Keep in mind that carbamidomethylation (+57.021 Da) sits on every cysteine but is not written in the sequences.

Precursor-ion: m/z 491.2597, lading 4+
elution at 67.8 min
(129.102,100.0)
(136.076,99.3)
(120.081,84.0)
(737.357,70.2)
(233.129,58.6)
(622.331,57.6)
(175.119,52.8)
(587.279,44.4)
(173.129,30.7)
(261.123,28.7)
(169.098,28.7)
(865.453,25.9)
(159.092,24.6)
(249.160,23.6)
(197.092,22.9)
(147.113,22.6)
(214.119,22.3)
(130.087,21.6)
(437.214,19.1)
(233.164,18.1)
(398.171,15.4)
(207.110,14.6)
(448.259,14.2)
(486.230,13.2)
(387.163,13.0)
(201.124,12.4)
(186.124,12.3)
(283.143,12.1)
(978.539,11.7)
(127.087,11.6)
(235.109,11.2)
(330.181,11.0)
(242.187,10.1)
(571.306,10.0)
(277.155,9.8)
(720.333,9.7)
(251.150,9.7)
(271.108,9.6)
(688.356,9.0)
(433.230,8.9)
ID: VNPYLSFYLKDGKFDR
Est. probability: 99%
Theoretical neutral mass: 1961.0047 Da
Backbone bonds with an ion: 9 of 15
Protein: Uncharacterized protein (TDE_1480, Q73MM8)
Measured neutral mass: 1961.010 Da
Order not fixed by the main ion series: V1-N2, P3-L5, S6-F7, G12-K13, F14-D15
Ions assigned: 120.081 imm(F), 136.076 imm(Y), 173.129 LS-CO internal, 175.119 y1+, 186.124 a2+, 197.092 b2-NH3+, 201.124 LS internal, 214.119 b2+, 233.129 PY-CO internal, 235.109 SF internal, 242.187 LK internal, 249.160 YL-CO internal, 261.123 PY internal, 277.155 YL internal, 398.171 SFY internal, 433.230 y7++, 437.214 y3+, 571.306 y9++, 622.331 y5+, 688.356 y11++, 720.333 y6-NH3+, 737.357 y6+, 865.453 y7+, 978.539 y8+

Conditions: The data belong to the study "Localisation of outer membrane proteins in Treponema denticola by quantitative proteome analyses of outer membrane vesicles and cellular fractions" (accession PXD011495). The sample is from Treponema denticola ATCC 35405. The sample: strain: ATCC 35405. The protease here was trypsin. Note that the data were acquired on Q Exactive with HCD fragmentation.